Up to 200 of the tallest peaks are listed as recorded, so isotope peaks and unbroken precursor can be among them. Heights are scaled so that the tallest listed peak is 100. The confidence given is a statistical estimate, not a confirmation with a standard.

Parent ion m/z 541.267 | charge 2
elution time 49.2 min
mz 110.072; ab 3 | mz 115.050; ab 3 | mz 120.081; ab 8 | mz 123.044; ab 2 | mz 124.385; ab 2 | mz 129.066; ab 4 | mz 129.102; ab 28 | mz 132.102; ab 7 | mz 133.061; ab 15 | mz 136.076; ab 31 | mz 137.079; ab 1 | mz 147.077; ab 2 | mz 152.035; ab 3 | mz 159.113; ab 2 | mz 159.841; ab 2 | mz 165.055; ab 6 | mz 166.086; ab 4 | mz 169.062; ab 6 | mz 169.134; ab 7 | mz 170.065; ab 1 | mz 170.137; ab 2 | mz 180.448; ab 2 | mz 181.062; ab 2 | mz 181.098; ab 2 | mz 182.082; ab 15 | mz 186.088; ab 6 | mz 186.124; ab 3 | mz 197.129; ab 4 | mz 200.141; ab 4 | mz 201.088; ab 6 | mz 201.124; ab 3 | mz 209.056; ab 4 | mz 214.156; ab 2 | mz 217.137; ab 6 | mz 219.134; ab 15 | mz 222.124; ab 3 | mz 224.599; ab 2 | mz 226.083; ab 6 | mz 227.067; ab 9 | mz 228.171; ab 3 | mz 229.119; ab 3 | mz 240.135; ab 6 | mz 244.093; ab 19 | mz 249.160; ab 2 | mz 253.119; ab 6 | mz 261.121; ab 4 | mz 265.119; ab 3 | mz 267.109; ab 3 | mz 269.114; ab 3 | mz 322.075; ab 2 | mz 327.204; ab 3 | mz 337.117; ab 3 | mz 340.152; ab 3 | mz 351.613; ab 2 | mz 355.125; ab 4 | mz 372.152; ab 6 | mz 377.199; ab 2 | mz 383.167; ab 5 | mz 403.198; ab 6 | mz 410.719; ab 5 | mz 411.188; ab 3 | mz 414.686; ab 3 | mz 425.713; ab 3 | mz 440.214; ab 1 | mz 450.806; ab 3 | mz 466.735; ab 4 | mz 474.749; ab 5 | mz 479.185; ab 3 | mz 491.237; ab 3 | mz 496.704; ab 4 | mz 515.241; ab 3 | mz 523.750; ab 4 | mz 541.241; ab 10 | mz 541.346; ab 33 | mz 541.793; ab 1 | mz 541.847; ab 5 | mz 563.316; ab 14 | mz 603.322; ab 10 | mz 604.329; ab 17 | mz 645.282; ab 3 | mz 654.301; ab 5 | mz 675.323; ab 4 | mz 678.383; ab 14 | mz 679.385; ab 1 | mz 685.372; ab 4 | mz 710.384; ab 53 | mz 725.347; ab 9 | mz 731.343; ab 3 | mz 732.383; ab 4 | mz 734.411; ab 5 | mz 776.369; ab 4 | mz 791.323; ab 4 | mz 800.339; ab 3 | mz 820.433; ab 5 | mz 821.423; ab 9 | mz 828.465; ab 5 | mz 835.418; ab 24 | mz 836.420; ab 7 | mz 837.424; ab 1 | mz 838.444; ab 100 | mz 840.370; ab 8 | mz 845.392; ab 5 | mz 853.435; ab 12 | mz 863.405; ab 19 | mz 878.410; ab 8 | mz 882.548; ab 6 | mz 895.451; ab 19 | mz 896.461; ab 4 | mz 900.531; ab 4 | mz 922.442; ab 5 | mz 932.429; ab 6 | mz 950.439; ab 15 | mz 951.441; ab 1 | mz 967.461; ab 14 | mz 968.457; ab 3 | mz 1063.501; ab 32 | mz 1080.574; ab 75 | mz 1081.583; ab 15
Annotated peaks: y1 +L = 132.102; y2 +S = 219.134; y5 +RTS = 563.316; y6 +F = 710.384; y7 +Q = 838.444; b2 +DQ = 244.093; b3 +Q = 372.152; b5 +FR = 675.323; b6 +T = 776.369; b7 +S = 863.405; b8 +S = 950.439; y2-H2O = 201.124; y7-H2O = 820.433; y7-NH3 = 821.423; y7-H2O^2+ = 410.719; y8-H2O^2+ = 474.749; b2-H2O = 226.083; b2-NH3 = 227.067; b3-NH3 = 355.125; b7-H2O = 845.392; b8-H2O = 932.429; a8 = 922.442; immonium F = 120.081; b8 13C = 951.441
Top candidate: DQQFRTSSL
Conf.: 99%
Modifications: none | Backbone bonds with an ion: 7 of 8 | Neutral mass: 1080.519 Da | Stretches of unproven order: D1-Q2

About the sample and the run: Origin (species): Homo sapiens. Recorded for this sample: material: primary tumor tissue (colon); clinical group: colorectal adenocarcinoma; extract: HLA class I peptides (W6/32 immunoprecipitation). Protease treatment was omitted before the peptides were measured. Run on Orbitrap Ascend.